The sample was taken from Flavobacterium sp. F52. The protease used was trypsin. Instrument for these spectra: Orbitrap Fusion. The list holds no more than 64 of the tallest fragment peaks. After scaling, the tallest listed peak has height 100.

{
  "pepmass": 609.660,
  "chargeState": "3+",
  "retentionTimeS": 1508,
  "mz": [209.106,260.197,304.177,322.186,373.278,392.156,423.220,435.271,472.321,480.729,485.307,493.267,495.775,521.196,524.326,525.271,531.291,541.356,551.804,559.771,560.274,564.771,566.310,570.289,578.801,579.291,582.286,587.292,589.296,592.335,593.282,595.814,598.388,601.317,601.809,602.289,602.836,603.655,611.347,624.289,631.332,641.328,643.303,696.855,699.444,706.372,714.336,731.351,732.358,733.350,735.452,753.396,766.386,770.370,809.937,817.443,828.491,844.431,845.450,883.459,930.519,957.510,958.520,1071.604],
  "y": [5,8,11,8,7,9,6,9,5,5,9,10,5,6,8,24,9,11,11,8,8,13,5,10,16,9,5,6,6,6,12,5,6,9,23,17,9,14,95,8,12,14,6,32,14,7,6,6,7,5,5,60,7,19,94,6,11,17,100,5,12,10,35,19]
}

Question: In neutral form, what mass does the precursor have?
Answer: Neutral mass = 3 × (m/z − 1.00728) = 1825.958 Da.

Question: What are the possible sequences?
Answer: HALLMAEAGYTQPIRR
Estimated confidence: 0.99

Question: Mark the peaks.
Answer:
- 209.106: b(2)
- 304.177: b(3)-18
- 322.186: b(3)
- 435.271: b(4)
- 495.775: y(8)^2
- 524.326: y(4)-17
- 531.291: y(9)^2
- 541.356: y(4)
- 566.310: b(5)
- 595.814: y(10)^2
- 603.655: parent-18^3
- 631.332: y(11)^2
- 696.855: y(12)^2
- 753.396: y(13)^2
- 766.386: b(7)
- 809.937: y(14)^2
- 845.450: y(15)^2